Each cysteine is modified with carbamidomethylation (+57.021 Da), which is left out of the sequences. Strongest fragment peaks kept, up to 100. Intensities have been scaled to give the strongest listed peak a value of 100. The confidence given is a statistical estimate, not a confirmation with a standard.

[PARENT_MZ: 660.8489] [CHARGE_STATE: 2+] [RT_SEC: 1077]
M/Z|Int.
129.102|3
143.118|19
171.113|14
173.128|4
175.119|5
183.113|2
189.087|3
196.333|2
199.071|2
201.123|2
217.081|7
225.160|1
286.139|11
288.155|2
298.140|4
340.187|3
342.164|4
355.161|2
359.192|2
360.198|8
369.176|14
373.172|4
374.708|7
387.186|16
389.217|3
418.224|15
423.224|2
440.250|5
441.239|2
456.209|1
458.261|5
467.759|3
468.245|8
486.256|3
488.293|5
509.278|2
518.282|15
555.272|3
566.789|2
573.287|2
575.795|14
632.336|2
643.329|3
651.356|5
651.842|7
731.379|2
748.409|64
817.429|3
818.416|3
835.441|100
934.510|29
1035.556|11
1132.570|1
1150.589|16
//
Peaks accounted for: 143.118 a2, 171.113 b2, 173.128 int(TV-CO), 175.119 y1, 183.113 int(TV-H2O), 189.087 int(DT-CO), 199.071 int(DT-H2O), 201.123 int(TV), 217.081 int(DT), 286.139 b3, 288.155 int(TVS), 359.192 a4, 360.198 y3, 369.176 b4-H2O, 374.708 y6 2+, 387.186 b4, 389.217 int(PYK), 418.224 y7 2+, 458.261 a5, 467.759 y8 2+, 468.245 b5-H2O, 486.256 b5, 488.293 y4, 509.278 y9-H2O 2+, 518.282 y9 2+, 555.272 b6-H2O, 566.789 y10-H2O 2+, 573.287 b6, 575.795 y10 2+, 632.336 y11 2+, 651.356 y5, 651.842 parent-H2O 2+, 731.379 y6-NH3, 748.409 y6, 817.429 y7-H2O, 818.416 y7-NH3, 835.441 y7, 934.510 y8, 1035.556 y9, 1132.570 y10-H2O, 1150.589 y10
ID: GLDTVSPYKGQR
Reliability: almost certain, 99%
Alternative assignments: none found
Chemical formula: C57H93N17O19; Calculated mass: 1319.6834 Da; Matched intensity: 92%; Backbone bonds with an ion: 10 of 11; Source protein: Protein disulfide-isomerase (SMACR_00384, A0A8S8ZR77); Species: Sordaria macrospora; Measured neutral mass: 1319.683 Da; Residues the ladder does not order: G10-Q11

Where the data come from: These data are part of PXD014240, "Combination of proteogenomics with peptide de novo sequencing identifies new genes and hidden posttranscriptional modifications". The sample was sourced from Sordaria macrospora. Experimental condition: strain: R19027 (wild type); genotype: wild type; genome: PRJNA391581; material: mycelium; time: 7 days; medium: BMM liquid medium; method: trypsin digestion, pH 8. Protein cleavage by trypsin.